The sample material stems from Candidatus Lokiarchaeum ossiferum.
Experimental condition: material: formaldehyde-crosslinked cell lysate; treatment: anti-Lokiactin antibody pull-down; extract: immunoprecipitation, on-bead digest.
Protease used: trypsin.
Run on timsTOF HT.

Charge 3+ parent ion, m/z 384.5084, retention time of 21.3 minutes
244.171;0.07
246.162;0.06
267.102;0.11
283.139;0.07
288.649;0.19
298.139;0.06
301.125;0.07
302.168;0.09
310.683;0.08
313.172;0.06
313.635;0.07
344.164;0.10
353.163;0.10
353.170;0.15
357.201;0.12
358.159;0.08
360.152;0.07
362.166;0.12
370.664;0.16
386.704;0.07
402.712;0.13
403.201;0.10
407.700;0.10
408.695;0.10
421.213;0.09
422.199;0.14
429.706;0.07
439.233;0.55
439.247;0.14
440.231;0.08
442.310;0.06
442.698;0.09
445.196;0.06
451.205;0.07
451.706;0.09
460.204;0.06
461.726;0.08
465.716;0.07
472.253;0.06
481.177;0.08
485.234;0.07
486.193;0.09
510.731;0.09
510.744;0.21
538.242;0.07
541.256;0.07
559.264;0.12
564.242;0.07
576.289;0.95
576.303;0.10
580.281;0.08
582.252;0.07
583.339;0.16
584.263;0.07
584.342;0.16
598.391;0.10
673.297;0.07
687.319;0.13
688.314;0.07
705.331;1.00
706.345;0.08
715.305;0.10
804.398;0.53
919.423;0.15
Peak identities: y4^2 288.649, y5-18^2 344.164, y5^2 353.170, y6^2 402.712, y3-18 421.213, y3-17 422.199, y3 439.233, int TDVE 445.196, y7-18^2 451.205, y7-17^2 451.706, y8^2 510.744, y4-17 559.264, y4 576.289, y5-18 687.319, y5-17 688.314, y5 705.331, y6 804.398, y7 919.423
Match: MTDVEHYTR (confidence 99%)
Modifications: none; Explained intensity: 54%; Taxon: Candidatus Lokiarchaeum; Neutral mass: 1150.503 Da; Peptide ends: one end was not made by the enzyme; Residues whose order the peaks leave open: Y7-R9